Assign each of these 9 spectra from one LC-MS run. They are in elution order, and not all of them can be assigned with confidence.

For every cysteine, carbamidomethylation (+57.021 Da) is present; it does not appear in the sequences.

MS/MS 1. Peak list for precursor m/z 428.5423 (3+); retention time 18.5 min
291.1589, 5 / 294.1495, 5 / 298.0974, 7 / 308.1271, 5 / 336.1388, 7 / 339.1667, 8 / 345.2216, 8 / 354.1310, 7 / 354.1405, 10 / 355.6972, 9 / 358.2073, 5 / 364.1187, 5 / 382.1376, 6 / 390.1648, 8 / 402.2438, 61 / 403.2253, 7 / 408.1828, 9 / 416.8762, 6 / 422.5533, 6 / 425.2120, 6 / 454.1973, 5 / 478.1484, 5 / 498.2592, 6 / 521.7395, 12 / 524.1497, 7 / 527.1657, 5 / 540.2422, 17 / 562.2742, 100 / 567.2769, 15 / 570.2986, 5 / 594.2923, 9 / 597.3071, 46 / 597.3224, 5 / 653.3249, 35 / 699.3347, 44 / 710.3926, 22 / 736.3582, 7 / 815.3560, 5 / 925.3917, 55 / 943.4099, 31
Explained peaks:
298.0974	internal HC
345.2216	y3
382.1376	internal EDH
402.2438	y4
521.7395	y9++
562.2742	y5
567.2769	b5-H2O
699.3347	y6
925.3917	y8-H2O
943.4099	y8
Proposed sequence: QLVEDHCGGIR
Confidence: 99%
Elemental formula: C52H86N18O18S | Organism: Caulobacter vibrioides

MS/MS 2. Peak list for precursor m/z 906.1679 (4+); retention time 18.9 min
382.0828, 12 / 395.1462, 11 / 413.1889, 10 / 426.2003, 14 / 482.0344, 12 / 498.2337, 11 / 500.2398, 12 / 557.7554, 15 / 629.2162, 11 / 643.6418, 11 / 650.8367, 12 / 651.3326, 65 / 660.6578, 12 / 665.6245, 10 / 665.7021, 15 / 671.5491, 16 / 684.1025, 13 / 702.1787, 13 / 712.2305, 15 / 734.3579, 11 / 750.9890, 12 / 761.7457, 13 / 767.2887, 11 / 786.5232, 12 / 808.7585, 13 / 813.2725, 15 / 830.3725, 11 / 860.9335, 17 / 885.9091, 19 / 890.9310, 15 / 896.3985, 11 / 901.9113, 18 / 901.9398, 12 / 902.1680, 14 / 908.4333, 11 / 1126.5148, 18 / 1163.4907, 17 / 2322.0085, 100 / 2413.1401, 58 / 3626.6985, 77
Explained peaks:
650.8367	y12++
750.9890	b21+++
901.9113	prec-NH3++++
902.1680	prec-NH3++++ isotope
2322.0085	b22
Proposed sequence: MPGPEQAAPQADPHAGHHM(ox)HHAPPPIPTDHAAER
Confidence: 30%
Alternatives: M(ox)PGPEQAAPQADPHAGHHMHHAPPPIPTDHAAER, probability 30%; something else, probability 40%
Too few site-determining ions to place the modification firmly.

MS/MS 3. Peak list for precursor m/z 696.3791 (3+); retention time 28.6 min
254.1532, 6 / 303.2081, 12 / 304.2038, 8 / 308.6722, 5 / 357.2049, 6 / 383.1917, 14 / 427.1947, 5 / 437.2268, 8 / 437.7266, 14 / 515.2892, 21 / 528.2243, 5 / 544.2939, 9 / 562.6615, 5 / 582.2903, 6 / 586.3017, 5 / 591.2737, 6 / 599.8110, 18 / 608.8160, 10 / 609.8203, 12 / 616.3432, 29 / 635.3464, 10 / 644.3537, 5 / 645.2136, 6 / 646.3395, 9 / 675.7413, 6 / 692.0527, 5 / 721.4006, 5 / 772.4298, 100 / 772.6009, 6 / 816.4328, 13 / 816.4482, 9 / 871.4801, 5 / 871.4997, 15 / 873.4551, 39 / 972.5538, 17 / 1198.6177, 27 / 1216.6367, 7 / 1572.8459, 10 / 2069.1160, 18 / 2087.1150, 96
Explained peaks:
303.2081	y2
308.6722	y5++
437.2268	b8++
515.2892	y4
599.8110	b11-H2O++
608.8160	b11++
616.3432	y5
646.3395	b5
721.4006	y14++
772.4298	y7
816.4328	b7
871.4997	y8
873.4551	b8
972.5538	y9
1198.6177	b11-H2O
1216.6367	b11
1572.8459	b15
2087.1150	prec
Proposed sequence: RPYTQGLGLETVGVTPDKR
Confidence: 99%
Elemental formula: C91H151N27O29 | Organism: Caulobacter vibrioides

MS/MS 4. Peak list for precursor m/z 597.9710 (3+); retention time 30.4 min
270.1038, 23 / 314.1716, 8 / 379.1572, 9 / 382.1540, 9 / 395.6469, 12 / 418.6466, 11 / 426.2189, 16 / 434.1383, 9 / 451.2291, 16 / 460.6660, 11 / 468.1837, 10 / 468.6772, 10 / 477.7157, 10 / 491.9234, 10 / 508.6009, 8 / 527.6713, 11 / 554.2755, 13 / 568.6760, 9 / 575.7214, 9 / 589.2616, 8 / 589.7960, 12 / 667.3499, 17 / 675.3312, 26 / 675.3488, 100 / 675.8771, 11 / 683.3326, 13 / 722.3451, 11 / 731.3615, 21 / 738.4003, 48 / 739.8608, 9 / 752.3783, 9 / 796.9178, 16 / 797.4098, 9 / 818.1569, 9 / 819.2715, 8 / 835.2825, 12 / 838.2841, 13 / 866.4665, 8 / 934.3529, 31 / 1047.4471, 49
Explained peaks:
314.1716	b3
426.2189	y3
554.2755	y4
589.7960	y10-NH3++
675.3488	y12++
731.3615	y13-NH3++
738.4003	y6
739.8608	y13++
866.4665	y7
Proposed sequence: AELEPGDTLQAIQNHR
Confidence: 90%
Elemental formula: C75H122N24O27 | Organism: Caulobacter vibrioides

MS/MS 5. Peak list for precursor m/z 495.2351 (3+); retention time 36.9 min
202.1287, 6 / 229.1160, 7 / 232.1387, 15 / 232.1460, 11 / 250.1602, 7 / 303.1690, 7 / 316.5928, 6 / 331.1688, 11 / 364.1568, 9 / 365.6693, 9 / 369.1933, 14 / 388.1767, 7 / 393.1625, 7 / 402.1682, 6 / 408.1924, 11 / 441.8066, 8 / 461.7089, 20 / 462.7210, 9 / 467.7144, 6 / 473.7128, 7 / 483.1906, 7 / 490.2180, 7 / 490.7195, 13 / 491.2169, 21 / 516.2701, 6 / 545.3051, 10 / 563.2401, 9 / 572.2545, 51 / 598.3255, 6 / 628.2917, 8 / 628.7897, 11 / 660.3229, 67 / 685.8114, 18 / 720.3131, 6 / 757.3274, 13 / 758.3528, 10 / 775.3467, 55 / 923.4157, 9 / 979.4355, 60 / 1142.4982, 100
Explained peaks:
229.1160	b2
232.1387	y2
369.1933	y3
388.1767	y7++
461.7089	y8++
490.2180	y9++
516.2701	y4
563.2401	y10-NH3++
628.2917	y11++
628.7897	y11++ isotope
660.3229	y6
685.8114	y12++
757.3274	y7-H2O
775.3467	y7
979.4355	y9
1142.4982	y10
Proposed sequence: IDIYGFDGSFHGR
Confidence: 99%
Elemental formula: C68H94N18O20 | Organism: Caulobacter vibrioides

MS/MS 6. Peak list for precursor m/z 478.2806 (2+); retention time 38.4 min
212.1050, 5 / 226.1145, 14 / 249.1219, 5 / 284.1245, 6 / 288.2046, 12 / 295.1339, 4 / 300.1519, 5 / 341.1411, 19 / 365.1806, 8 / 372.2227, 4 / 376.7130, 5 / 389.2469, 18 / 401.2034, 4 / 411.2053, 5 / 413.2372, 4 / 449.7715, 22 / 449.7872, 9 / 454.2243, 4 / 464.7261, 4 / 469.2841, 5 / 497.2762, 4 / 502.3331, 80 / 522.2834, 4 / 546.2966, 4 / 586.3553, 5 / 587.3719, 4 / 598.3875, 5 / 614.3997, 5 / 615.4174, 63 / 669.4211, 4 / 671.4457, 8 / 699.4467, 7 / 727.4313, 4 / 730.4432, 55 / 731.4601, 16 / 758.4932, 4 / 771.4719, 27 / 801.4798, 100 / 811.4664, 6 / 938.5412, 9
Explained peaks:
226.1145	b3
284.1245	internal PAD
288.2046	y2
300.1519	internal ADL
341.1411	b4
372.2227	y3-NH3
389.2469	y3
413.2372	internal ADLL
449.7715	y8++
454.2243	b5
469.2841	prec-H2O++
502.3331	y4
598.3875	y5-NH3
615.4174	y5
730.4432	y6
801.4798	y7
Proposed sequence: GPADLLTLR
Confidence: 99%
Elemental formula: C42H74N12O13 | Organism: Caulobacter vibrioides

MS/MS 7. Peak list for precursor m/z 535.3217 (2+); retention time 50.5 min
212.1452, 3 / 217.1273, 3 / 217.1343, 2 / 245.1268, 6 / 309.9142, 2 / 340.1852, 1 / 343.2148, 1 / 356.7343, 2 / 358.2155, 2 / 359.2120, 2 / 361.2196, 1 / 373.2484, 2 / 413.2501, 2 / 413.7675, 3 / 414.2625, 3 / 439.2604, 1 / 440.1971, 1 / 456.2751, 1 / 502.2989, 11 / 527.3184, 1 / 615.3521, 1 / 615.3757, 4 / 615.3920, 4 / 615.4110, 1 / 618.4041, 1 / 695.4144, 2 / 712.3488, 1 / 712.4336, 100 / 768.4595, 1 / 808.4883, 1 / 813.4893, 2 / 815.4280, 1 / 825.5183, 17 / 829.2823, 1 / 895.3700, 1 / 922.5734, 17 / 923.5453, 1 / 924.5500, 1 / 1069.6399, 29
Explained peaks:
217.1343	a2
245.1268	b2
340.1852	internal PIE
358.2155	b3
373.2484	y3
502.2989	y4
615.3757	y5
695.4144	y6-NH3
712.4336	y6
808.4883	y7-NH3
825.5183	y7
922.5734	y8
1069.6399	prec
Proposed sequence: FPLPIEVVR
Confidence: 99%
Elemental formula: C52H84N12O12 | Organism: Caulobacter vibrioides

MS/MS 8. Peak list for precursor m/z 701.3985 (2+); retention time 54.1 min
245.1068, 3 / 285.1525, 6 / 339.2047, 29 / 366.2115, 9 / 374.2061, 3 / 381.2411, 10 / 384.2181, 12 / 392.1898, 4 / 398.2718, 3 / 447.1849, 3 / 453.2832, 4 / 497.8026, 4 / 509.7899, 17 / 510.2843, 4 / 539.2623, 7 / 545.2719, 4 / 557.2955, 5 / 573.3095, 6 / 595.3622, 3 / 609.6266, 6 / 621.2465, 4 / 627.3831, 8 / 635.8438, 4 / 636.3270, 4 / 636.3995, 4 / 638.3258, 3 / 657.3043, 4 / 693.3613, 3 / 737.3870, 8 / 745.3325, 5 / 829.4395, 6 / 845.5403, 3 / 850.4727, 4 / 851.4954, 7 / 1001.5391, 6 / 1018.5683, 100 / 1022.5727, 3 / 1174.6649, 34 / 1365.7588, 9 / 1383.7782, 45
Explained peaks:
285.1525	b3
366.2115	b4-H2O
384.2181	b4
392.1898	y3
509.7899	y9++
539.2623	y4
627.3831	internal PALVVF
638.3258	y5
737.3870	y6
845.5403	b9-H2O
850.4727	y7
1001.5391	y9-NH3
1018.5683	y9
1174.6649	y11
Proposed sequence: QVGVPALVVFMNK
Confidence: 99%
Elemental formula: C65H108N16O16S | Organism: Caulobacter vibrioides

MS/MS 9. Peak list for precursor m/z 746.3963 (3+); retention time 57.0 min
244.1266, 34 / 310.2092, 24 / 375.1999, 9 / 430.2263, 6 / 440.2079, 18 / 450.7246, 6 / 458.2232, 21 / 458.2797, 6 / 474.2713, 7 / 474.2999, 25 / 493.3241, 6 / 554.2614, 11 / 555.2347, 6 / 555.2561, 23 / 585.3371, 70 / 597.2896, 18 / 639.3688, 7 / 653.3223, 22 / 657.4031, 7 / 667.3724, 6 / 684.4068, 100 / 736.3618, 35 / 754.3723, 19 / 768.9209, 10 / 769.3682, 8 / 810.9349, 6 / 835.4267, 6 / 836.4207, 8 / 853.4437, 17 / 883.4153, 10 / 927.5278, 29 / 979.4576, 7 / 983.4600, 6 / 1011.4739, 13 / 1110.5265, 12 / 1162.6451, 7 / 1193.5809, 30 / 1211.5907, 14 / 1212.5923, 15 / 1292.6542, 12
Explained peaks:
244.1266	y2
310.2092	internal VPL
375.1999	internal VFQ
430.2263	a5
440.2079	b5-H2O
458.2232	b5
474.2713	internal VFQV
585.3371	internal PLVFQ
684.4068	internal PLVFQV
769.3682	b8
883.4153	b10
927.5278	y8
1011.4739	b11
1110.5265	b12
1193.5809	b13-H2O
1211.5907	b13
1212.5923	b13 isotope
1292.6542	b14-H2O
Proposed sequence: TLDGAPVDGGQVTVPLVFQVPQ
Confidence: 90%
Elemental formula: C101H161N25O32 | Organism: Caulobacter vibrioides

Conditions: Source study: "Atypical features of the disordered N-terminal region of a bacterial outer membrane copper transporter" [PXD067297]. This sample is of Caulobacter vibrioides NA1000 origin. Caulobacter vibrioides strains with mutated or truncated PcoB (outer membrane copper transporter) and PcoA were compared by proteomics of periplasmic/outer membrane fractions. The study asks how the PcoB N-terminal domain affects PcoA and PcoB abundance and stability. Recorded for this sample: strain: NA1000; medium: PYE. Cleaved with trypsin. Data were collected on timsTOF Pro.